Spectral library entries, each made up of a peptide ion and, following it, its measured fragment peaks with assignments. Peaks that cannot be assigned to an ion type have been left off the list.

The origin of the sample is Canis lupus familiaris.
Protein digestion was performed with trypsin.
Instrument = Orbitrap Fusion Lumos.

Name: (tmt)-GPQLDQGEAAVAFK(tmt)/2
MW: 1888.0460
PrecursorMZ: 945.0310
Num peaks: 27
226.119 8 internal-PQ
230.170 100 tag ion
287.192 16 b1
376.276 50 y1
484.308 15 a3
512.303 38 b3
523.345 39 y2
594.383 48 y3
597.393 12 a4
625.388 23 b4
693.451 16 y4
740.415 77 b5
764.491 12 y5
835.520 9 y6
868.471 11 b6
925.495 13 b7
936.510 14 p-17^2
1021.591 16 y8
1026.546 12 a8
1054.541 39 b8
1125.577 25 b9
1149.648 25 y9
1196.611 44 b10
1264.682 14 y10
1295.683 24 b11
1366.718 18 b12
1377.767 12 y11
Conf.: 99%

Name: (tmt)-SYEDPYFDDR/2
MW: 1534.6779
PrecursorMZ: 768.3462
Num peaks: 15
136.076 9 imm(Y)
175.119 45 y1
230.170 62 tag ion
261.124 11 internal-PY
290.146 57 y2
317.202 13 b1
452.271 10 a2
480.264 8 b2
581.315 9 a3
609.307 19 b3
706.324 8 b4-18
724.335 83 b4
812.358 100 y6
821.390 7 b5
984.454 12 b6
Conf.: 99%

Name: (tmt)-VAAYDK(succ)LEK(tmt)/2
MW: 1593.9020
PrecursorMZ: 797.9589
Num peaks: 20
230.170 100 tag ion
301.243 30 a1
329.238 33 b1
376.276 36 y1
400.276 32 b2
471.314 26 b3
505.319 16 y2
606.383 5 a4
618.402 15 y3
634.376 7 b4
749.404 33 b5
788.956 11 p-18^2
846.514 18 y4
961.538 6 y5
977.514 19 b6
1090.604 10 b7
1124.598 8 y6
1195.647 13 y7
1219.644 12 b8
1266.684 21 y8
Conf.: 90%